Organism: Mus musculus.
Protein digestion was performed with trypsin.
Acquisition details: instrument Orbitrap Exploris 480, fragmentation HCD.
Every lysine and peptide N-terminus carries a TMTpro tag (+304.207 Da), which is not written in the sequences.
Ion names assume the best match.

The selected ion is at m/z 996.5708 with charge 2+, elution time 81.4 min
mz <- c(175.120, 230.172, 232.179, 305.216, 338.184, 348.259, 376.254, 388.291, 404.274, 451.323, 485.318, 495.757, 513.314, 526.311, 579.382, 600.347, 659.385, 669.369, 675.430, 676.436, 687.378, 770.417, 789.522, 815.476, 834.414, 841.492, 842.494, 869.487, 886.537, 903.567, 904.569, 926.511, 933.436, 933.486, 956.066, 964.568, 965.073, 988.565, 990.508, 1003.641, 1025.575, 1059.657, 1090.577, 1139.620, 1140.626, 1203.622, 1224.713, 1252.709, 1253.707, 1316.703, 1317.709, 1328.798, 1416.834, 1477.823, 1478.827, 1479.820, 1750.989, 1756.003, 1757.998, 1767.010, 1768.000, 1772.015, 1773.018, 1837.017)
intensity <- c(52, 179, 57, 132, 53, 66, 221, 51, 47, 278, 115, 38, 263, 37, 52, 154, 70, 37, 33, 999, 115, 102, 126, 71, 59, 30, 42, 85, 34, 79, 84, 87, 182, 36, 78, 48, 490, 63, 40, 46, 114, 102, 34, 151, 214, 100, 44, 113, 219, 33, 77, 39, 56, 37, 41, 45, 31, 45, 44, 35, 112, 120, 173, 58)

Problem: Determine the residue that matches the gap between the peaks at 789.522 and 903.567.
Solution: The step is 114.045; asparagine (N) has residue mass 114.043 and matches it.

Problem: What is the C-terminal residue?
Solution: That is lysine (K).

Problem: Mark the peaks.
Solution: tag ion at 305.216, a_1+ at 348.259, b_1+ at 376.254, y_1+ at 451.323, a_2+ at 485.318, b_7++ at 495.757, b_2+ at 513.314, y_2+ at 579.382, b_3+ at 600.347, a_4+ at 659.385, b_4-H2O+ at 669.369, y_3+ at 676.436, b_4+ at 687.378, b_5-CH4SO+ at 770.417, y_4+ at 789.522, b_5+ at 834.414, b_6-CH4SO+ at 869.487, y_5-NH3+ at 886.537, y_5+ at 903.567, y_5+ 13C at 904.569, b_7-CH4SO+ at 926.511, b_6+ at 933.486, precursor-CH4SO++ at 964.568, b_7+ at 990.508, b_8-CH4SO+ at 1025.575, y_7+ at 1059.657, b_9-CH4SO+ at 1139.620, b_9-CH4SO+ 13C at 1140.626, b_9+ at 1203.622, b_10-CH4SO+ at 1252.709, b_10+ at 1316.703, y_10-CH4SO+ at 1328.798, b_12-CH4SO+ at 1477.823, b_12-CH4SO+ 13C at 1478.827, y_11+ at 1479.820

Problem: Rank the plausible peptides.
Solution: AHSSM(ox)VGVNLPQK, 0.99

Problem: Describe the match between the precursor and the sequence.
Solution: Computed m/z 996.5632, giving +7.6 ppm error.

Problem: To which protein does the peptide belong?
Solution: Phosphoglycerate kinase 1 (Pgk1, P09411), residues 172 to 184.

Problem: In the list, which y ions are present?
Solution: y1, y2, y3, y4, y5, y7 and y11.